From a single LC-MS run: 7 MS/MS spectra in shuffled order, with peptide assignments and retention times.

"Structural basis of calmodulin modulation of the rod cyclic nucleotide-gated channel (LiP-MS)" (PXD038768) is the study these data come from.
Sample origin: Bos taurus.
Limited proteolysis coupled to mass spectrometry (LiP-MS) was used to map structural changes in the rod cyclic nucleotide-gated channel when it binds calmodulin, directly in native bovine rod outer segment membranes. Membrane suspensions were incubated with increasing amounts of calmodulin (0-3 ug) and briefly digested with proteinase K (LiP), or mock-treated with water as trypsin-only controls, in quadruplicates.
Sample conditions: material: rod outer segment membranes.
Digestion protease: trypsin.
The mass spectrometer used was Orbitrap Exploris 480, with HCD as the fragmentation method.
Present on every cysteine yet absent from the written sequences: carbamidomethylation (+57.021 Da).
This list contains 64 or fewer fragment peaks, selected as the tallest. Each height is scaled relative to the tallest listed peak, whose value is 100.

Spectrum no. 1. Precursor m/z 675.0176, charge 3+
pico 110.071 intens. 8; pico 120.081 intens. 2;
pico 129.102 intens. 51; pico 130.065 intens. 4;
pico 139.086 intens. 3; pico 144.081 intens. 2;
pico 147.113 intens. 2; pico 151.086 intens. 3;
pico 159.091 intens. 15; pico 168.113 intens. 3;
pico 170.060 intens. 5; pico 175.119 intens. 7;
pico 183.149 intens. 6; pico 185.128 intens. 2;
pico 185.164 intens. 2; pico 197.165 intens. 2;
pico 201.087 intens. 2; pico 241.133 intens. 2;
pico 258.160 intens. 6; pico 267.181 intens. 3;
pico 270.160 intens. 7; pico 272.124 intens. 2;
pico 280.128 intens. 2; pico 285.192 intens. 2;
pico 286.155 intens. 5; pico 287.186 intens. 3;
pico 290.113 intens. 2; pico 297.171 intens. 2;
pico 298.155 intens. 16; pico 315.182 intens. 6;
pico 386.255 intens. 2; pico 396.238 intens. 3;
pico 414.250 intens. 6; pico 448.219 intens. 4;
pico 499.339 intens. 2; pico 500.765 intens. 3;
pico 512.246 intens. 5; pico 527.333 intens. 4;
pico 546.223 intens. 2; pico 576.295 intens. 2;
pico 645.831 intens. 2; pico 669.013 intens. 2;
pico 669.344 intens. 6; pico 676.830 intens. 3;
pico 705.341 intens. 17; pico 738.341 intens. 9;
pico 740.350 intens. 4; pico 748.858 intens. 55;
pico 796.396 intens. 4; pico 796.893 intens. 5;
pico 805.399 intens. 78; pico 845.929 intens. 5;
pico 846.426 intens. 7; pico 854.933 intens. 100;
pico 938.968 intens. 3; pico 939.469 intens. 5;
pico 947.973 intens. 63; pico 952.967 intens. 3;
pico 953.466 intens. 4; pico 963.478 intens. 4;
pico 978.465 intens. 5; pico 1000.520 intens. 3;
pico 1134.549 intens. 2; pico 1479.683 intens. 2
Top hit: KWVLSGSNGVTRPEYSSR
Confidence: very strong
Close rivals: none in contention
Peak annotations:
- W immonium, 159.091
- y1, 175.119
- internal-WV-CO, 258.160
- internal-WV, 286.155
- a2, 287.186
- b2-H2O, 297.171
- b2-NH3, 298.155
- b2, 315.182
- a3, 386.255
- b3-H2O, 396.238
- b3, 414.250
- a4, 499.339
- y4, 512.246
- b4, 527.333
- y10(2+), 576.295
- prec-H2O(3+), 669.013
- prec-NH3(3+), 669.344
- y12(2+), 676.830
- y13(2+), 705.341
- y6, 738.341
- y14-NH3(2+), 740.350
- y14(2+), 748.858
- y15-H2O(2+), 796.396
- y15-NH3(2+), 796.893
- y15(2+), 805.399
- y16-H2O(2+), 845.929
- y16-NH3(2+), 846.426
- y16(2+), 854.933
- y17-H2O(2+), 938.968
- y17-H2O(2+)+i, 939.469
- y17(2+), 947.973
- y8-NH3, 978.465
- y10-NH3, 1134.549
- y14-NH3, 1479.683
Elution time: 59.1 minutes

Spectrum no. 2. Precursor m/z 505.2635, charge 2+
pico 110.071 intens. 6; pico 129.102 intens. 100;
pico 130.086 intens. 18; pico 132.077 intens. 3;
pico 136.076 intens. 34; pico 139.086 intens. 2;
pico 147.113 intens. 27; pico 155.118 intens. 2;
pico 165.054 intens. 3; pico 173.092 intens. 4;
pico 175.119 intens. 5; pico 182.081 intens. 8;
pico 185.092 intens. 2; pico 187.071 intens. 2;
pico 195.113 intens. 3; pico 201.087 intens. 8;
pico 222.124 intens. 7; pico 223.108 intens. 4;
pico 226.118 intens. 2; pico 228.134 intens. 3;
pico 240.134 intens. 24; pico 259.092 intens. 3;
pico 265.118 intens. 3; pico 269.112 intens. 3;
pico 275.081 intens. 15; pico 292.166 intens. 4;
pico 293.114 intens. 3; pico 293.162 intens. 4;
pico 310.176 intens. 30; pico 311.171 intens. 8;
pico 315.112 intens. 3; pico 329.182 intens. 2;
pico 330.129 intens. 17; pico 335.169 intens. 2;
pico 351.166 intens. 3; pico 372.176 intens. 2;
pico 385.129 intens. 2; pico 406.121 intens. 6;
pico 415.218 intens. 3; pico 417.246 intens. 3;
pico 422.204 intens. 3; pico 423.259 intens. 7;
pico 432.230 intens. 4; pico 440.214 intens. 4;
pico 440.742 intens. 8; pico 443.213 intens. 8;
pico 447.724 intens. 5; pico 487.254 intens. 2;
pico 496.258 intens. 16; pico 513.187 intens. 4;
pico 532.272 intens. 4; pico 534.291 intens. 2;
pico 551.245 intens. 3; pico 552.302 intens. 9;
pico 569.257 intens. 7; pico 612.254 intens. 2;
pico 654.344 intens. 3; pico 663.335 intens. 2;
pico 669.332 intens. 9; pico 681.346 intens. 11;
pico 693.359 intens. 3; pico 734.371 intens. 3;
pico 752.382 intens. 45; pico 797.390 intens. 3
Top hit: EKAEEIYK
Confidence: very strong
Close rivals: none in contention
Peak annotations:
- y1-H2O, 129.102
- y1-NH3, 130.086
- Y immonium, 136.076
- y1, 147.113
- internal-AE-CO, 173.092
- internal-AE, 201.087
- b2-H2O, 240.134
- internal-EE, 259.092
- y2-H2O, 292.166
- y2, 310.176
- b3-H2O, 311.171
- b3, 329.182
- internal-AEE, 330.129
- internal-EEI, 372.176
- y3, 423.259
- y7-NH3(2+), 432.230
- b4-H2O, 440.214
- y7(2+), 440.742
- internal-AEEI, 443.213
- prec-H2O(2+), 496.258
- y4-H2O, 534.291
- y4, 552.302
- b5-H2O, 569.257
- y5-H2O, 663.335
- y5, 681.346
- y6-H2O, 734.371
- y6, 752.382
Elution time: 22.7 minutes

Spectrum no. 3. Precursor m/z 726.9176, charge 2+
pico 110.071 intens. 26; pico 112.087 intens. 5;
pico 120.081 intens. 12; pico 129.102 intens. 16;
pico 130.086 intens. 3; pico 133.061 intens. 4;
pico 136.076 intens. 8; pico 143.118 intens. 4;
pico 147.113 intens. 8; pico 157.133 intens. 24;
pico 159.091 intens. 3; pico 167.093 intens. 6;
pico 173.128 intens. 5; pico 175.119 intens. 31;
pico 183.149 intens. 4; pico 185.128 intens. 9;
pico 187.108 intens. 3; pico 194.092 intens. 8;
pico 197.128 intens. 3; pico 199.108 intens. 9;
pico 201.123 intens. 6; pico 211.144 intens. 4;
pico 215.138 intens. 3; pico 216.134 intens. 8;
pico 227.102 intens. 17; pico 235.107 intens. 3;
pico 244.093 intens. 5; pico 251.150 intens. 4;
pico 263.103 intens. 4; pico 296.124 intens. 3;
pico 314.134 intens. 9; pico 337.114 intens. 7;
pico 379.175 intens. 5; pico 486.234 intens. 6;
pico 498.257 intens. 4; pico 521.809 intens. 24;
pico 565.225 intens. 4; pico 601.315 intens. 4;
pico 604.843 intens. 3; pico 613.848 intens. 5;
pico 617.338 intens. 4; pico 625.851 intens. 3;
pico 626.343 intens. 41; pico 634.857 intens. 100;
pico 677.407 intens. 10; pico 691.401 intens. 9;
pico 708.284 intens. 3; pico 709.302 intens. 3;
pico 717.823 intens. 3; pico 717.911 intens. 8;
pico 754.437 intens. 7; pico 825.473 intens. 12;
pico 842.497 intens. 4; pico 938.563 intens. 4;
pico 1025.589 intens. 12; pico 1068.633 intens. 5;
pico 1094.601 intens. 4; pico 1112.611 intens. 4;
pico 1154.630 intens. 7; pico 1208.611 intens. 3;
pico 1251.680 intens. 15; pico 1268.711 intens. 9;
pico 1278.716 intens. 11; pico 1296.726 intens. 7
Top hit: ALPESLAQQALRR
Confidence: very strong
Close rivals: none in contention
Peak annotations:
- R-NH3 immonium, 112.087
- a2, 157.133
- internal-SL-CO, 173.128
- y1, 175.119
- internal-LP-CO, 183.149
- b2, 185.128
- internal-PE-CO, 199.108
- internal-SL, 201.123
- internal-LP, 211.144
- internal-PE, 227.102
- internal-PES-H2O, 296.124
- internal-PES, 314.134
- b5, 498.257
- y9(2+), 521.809
- y11-H2O(2+), 625.851
- y11-NH3(2+), 626.343
- y11(2+), 634.857
- y12(2+), 691.401
- prec-H2O(2+), 717.911
- y6-NH3, 754.437
- y7-NH3, 825.473
- y7, 842.497
- y9-NH3, 1025.589
- y10-NH3, 1154.630
- y11-NH3, 1251.680
- y11, 1268.711
- b12, 1278.716
Elution time: 74.0 minutes

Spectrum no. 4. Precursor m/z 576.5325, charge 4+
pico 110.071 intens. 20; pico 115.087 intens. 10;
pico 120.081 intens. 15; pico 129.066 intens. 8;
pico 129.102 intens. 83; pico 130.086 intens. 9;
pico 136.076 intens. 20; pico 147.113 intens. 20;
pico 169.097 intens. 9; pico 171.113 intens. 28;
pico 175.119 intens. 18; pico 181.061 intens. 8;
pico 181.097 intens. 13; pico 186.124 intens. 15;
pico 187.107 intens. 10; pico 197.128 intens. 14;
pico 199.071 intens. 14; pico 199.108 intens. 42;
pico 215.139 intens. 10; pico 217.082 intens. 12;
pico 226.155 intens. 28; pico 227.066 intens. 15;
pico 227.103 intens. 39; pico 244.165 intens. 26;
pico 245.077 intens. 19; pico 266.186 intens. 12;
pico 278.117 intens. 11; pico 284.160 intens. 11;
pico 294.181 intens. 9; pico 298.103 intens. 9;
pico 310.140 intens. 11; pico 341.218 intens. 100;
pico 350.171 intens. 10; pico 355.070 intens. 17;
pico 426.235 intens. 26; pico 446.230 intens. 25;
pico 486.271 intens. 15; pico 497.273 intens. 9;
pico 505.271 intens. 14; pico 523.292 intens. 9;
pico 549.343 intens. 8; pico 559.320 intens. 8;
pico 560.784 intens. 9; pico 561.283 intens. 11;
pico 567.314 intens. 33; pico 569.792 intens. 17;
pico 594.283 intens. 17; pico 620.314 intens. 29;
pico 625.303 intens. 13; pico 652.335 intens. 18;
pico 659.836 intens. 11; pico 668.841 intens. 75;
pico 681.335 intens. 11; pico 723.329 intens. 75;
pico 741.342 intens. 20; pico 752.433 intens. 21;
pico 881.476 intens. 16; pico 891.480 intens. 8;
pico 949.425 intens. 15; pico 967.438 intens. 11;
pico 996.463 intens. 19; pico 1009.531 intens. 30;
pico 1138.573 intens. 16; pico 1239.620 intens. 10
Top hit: EDAPKAEPEPTEGAEGKPEPPK
Confidence: very strong
Close rivals: none in contention
Peak annotations:
- internal-GA, 129.066
- y1-H2O, 129.102
- y1-NH3, 130.086
- y1, 147.113
- internal-AP, 169.097
- y3(2+), 171.113
- internal-PT-H2O, 181.097
- internal-GK, 186.124
- internal-PT, 199.108
- a2, 217.082
- y2-H2O, 226.155
- b2-H2O, 227.066
- internal-EP, 227.103
- y2, 244.165
- b2, 245.077
- y5(2+), 284.160
- b3-H2O, 298.103
- y3, 341.218
- internal-PKAE, 426.235
- y13(3+), 446.230
- y10(2+), 505.271
- y11-H2O(2+), 560.784
- y11-NH3(2+), 561.283
- y5, 567.314
- y11(2+), 569.792
- b6-H2O, 594.283
- y12(2+), 620.314
- y13-H2O(2+), 659.836
- y13(2+), 668.841
- b7-H2O, 723.329
- b7, 741.342
- y7, 752.433
- y8, 881.476
- b9-H2O, 949.425
- b9, 967.438
- y10, 1009.531
- y11, 1138.573
- y12, 1239.620
Elution time: 36.4 minutes

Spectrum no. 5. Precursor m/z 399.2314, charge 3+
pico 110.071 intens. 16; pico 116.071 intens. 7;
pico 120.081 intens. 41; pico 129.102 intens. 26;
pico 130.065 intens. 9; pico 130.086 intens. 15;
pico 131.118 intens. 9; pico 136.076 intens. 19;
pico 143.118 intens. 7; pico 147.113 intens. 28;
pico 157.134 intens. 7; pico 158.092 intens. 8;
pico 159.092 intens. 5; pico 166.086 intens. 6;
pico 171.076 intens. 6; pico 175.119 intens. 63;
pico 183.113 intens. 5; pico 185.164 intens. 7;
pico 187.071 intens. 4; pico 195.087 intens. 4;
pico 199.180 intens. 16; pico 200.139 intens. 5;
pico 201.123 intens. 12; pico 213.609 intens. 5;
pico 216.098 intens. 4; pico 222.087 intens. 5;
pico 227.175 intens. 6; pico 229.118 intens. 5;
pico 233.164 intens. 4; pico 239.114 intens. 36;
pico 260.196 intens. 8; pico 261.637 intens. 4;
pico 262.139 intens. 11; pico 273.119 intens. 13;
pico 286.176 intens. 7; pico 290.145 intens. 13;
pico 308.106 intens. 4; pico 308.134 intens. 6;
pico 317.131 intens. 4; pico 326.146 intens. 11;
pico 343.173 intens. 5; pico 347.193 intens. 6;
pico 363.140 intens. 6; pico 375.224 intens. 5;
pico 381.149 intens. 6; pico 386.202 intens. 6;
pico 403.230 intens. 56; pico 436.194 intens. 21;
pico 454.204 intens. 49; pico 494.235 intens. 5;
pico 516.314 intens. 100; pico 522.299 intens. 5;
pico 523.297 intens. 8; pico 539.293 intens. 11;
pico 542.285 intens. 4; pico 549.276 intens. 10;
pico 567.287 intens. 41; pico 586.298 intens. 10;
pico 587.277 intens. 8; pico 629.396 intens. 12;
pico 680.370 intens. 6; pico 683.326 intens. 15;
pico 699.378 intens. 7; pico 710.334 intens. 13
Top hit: THSQLIIIDR
Confidence: very strong
Close rivals: none in contention
Peak annotations:
- H immonium, 110.071
- y1-NH3, 158.092
- y1, 175.119
- internal-LI-CO, 199.180
- internal-ID-CO, 201.123
- internal-SQ, 216.098
- internal-LI, 227.175
- internal-ID, 229.118
- b2, 239.114
- y2-NH3, 273.119
- y2, 290.145
- b3-H2O, 308.134
- b3, 326.146
- y3-NH3, 386.202
- y3, 403.230
- b4-H2O, 436.194
- b4, 454.204
- y4, 516.314
- a5, 539.293
- b5-H2O, 549.276
- b5, 567.287
- y5, 629.396
- b6, 680.370
Elution time: 61.7 minutes

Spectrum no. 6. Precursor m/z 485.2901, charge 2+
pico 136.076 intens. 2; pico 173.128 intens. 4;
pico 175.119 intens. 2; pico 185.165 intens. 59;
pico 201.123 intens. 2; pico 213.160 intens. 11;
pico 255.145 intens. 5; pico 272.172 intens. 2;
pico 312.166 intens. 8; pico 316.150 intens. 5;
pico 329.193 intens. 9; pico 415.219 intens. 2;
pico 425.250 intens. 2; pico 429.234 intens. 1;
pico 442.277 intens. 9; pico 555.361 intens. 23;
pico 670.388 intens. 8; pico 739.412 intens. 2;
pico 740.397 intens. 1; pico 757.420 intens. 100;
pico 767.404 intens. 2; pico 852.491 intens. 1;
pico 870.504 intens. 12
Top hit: VISDLLGPR
Confidence: very strong
Close rivals: none in contention
Peak annotations:
- internal-IS-CO, 173.128
- y1, 175.119
- a2, 185.165
- internal-IS, 201.123
- b2, 213.160
- y2-NH3, 255.145
- y2, 272.172
- y3-NH3, 312.166
- internal-ISD, 316.150
- y3, 329.193
- b4, 415.219
- y4-NH3, 425.250
- internal-ISDL, 429.234
- y4, 442.277
- y5, 555.361
- y6, 670.388
- y7-H2O, 739.412
- y7-NH3, 740.397
- y7, 757.420
- y8-H2O, 852.491
- y8, 870.504
Elution time: 72.2 minutes

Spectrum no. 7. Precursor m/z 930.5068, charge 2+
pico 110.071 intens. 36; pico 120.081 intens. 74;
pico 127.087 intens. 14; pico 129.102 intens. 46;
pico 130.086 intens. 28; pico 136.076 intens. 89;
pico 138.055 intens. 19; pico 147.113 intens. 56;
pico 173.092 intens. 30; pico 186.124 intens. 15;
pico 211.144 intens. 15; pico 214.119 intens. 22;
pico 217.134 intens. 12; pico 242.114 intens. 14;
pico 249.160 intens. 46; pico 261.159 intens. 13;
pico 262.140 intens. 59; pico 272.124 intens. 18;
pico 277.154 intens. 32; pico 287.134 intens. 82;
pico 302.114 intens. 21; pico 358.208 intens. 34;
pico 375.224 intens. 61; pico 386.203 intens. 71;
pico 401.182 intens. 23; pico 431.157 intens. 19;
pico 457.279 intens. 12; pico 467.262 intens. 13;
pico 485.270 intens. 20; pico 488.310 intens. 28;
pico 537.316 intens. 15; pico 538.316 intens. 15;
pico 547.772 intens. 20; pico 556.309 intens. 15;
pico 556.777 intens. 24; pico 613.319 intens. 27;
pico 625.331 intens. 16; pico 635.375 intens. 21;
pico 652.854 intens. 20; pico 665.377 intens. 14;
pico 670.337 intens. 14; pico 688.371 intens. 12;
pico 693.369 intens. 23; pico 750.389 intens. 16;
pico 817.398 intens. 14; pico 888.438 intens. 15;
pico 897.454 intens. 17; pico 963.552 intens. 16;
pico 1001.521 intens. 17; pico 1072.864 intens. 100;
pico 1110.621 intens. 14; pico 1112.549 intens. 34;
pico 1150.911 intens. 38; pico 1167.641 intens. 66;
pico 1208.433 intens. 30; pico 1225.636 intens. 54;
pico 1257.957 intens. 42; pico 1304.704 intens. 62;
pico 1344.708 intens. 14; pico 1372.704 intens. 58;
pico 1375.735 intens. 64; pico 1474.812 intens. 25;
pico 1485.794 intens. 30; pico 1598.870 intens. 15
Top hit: TANVVAHGFTNLFILDK
Confidence: very strong
Close rivals: none in contention
Peak annotations:
- H immonium, 110.071
- F immonium, 120.081
- y1-H2O, 129.102
- y1-NH3, 130.086
- y1, 147.113
- b2, 173.092
- internal-NV-CO, 186.124
- internal-NV, 214.119
- internal-LF, 261.159
- y2, 262.140
- b3, 287.134
- a4, 358.208
- y3, 375.224
- b4, 386.203
- a5, 457.279
- b5-H2O, 467.262
- b5, 485.270
- y4, 488.310
- b11-H2O(2+), 547.772
- b6, 556.309
- b11(2+), 556.777
- b12(2+), 613.319
- y5, 635.375
- y11(2+), 652.854
- a7, 665.377
- y12(2+), 688.371
- b7, 693.369
- b8, 750.389
- b9, 897.454
- y8, 963.552
- y9, 1110.621
- b11, 1112.549
- y10, 1167.641
- b12, 1225.636
- y11, 1304.704
- a13, 1344.708
- b13, 1372.704
- y12, 1375.735
- y13, 1474.812
- b14, 1485.794
- b15, 1598.870
Elution time: 114.8 minutes